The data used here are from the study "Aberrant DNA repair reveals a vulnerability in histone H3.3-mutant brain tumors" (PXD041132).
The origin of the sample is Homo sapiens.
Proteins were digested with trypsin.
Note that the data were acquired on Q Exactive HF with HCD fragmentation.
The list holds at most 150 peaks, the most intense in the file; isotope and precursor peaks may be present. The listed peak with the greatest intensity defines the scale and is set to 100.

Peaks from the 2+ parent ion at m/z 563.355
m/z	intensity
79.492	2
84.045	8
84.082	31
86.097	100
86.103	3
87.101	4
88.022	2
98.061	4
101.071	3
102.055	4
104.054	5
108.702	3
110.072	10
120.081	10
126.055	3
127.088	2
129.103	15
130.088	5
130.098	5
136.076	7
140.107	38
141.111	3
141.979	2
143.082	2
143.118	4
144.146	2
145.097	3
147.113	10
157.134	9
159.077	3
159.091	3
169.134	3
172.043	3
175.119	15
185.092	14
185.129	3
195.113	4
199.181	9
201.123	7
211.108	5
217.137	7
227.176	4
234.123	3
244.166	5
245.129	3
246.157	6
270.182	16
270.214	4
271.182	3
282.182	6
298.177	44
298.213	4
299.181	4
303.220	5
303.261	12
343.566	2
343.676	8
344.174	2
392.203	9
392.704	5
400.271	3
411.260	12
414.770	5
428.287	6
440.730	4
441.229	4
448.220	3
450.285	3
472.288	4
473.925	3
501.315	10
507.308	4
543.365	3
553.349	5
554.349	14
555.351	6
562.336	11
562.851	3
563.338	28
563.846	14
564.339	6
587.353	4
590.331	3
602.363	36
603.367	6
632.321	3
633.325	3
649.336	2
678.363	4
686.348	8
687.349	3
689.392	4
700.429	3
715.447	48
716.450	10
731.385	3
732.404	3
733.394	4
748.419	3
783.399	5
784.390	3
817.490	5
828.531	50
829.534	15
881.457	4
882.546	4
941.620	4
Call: [Acetyl]-AAILLTTRPK
Chance of being right: 99%
Runners-up: none found
Mods: acetylation on the N-terminus
Monoisotopic mass: 1124.6917 Da
Explained intensity: 55%
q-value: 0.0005
Protein: Zinc finger protein 92 homolog (ZFP92, A6NM28)
Residues: 2-11
Taxon: Homo sapiens
Measured neutral mass: 1124.695 Da
Fragment assignments:
ion	m/z
imm(K-17)	84.082
imm(L/I)	86.097
imm(L/I) 13C	87.101
y(1)-18	129.103
y(1)-17	130.088
y(1)	147.113
int. AI-28	157.134
b(2)	185.092
int. AI	185.129
int. IL-28	199.181
int. IL	227.176
y(2)	244.166
a(3)	270.182
a(3) 13C	271.182
b(3)	298.177
int. AIL	298.213
b(3) 13C	299.181
y(3)	400.271
b(4)	411.260
y(7)^2+	414.770
int. LTTR	472.288
y(4)	501.315
prec-18^2+	554.349
y(5)	602.363
y(5) 13C	603.367
y(6)	715.447
y(6) 13C	716.450
y(7)	828.531
y(7) 13C	829.534
b(8)	882.546
y(8)	941.620